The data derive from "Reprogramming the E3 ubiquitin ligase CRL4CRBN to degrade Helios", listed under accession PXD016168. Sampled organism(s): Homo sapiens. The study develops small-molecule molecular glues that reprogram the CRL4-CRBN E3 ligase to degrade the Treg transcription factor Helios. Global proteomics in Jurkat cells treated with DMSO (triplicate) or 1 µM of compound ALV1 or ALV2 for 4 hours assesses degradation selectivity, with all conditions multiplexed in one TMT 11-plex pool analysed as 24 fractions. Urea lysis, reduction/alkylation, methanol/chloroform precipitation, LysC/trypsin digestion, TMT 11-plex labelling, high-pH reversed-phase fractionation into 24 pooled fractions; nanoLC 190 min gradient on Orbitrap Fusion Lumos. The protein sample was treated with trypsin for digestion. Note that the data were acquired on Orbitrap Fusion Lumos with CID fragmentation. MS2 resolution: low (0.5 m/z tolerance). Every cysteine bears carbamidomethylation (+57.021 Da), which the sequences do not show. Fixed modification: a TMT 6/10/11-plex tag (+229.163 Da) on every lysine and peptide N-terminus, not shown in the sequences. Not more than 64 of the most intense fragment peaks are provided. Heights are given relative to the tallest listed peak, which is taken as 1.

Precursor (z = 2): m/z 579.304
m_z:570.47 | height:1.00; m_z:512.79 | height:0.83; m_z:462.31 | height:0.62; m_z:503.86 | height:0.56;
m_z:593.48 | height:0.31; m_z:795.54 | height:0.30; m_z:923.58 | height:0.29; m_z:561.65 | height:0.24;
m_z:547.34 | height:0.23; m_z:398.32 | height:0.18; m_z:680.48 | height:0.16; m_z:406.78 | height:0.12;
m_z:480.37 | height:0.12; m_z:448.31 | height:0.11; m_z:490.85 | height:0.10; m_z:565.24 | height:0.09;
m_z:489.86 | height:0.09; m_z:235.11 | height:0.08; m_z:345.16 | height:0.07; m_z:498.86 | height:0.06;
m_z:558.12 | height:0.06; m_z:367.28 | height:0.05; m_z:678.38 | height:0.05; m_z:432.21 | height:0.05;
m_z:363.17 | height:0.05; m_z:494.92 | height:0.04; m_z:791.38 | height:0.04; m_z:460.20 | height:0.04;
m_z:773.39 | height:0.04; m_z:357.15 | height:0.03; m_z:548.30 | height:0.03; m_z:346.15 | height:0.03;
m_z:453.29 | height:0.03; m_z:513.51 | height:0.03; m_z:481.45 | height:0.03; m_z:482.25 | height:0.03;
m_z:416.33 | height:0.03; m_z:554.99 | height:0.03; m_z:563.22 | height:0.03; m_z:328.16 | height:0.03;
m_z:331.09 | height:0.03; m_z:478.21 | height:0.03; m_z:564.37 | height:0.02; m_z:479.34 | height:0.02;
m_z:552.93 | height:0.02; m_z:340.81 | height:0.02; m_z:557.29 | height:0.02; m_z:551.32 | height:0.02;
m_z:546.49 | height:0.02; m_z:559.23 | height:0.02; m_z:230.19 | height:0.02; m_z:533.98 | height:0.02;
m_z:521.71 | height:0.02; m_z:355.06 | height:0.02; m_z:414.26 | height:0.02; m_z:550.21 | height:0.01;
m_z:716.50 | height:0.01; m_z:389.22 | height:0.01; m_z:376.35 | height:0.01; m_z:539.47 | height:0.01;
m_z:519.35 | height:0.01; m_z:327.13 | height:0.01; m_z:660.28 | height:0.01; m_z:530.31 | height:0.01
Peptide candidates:
  HLLSDQTD	high
Molecular formula: C46[13C]4H81N12[15N]O18; Monoisotopic mass: 1156.5927 Da; Bonds covered: 7 of 7; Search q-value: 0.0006; Protein match: Ubiquitin conjugation factor E4 A (UBE4A, Q14139); Species: Homo sapiens; Residues the ladder does not order: none
Labelled peaks: {"y2": 235.11, "y3-H2O": 345.16, "y3": 363.17, "b1": 367.28, "b5++": 398.32, "y4-H2O": 460.20, "b2-H2O or b6++": 462.31, "y4": 478.21, "b2": 480.37, "b2 M+1": 481.45, "b7++": 512.79, "y5-H2O": 547.34, "y5": 565.24, "prec-H2O++": 570.47, "b3": 593.48, "y6": 678.38, "b4": 680.48, "y7-H2O": 773.39, "y7": 791.38, "b5": 795.54, "b6": 923.58}